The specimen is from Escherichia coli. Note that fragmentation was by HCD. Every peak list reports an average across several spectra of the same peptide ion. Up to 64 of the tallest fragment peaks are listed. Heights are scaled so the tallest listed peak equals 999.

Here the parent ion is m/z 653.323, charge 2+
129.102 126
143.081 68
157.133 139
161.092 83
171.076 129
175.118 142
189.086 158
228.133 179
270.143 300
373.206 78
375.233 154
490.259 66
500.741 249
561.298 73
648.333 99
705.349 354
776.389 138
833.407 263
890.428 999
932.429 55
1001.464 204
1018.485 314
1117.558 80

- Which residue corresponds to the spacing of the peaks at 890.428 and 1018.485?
  The gap equals 128.057 and corresponds to glutamine (Q), which has a residue mass of 128.059.

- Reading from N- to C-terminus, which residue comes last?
  Arginine, symbol R.

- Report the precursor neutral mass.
  (m/z − 1.00728) × 2 = 1304.631 Da.

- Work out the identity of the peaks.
  175.118 is y1 | 375.233 is y3 | 490.259 is y4 | 561.298 is y5 | 648.333 is y6 | 705.349 is y7 | 776.389 is y8 | 833.407 is y9 | 890.428 is y10 | 1018.485 is y11 | 1117.558 is y12 | 189.086 is b2 | 1001.464 is y11-NH3 | 500.741 is y11-H2O²⁺ | 171.076 is b2-H2O | 270.143 is b3-H2O | 161.092 is a2 | 228.133 is int(VQ)

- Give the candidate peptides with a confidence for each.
  STVQGGAGSADTVR (prob. 99%)

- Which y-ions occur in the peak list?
  y1, y3, y4, y5, y6, y7, y8, y9, y10, y11 and y12.

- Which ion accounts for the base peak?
  That peak, m/z 890.428, is y10: the last 10 residues (GGAGSADTVR), charge 1+.

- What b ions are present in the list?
  b2.

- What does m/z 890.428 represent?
  m/z 890.428 is due to y10, that is, the last 10 residues (GGAGSADTVR), charge 1+.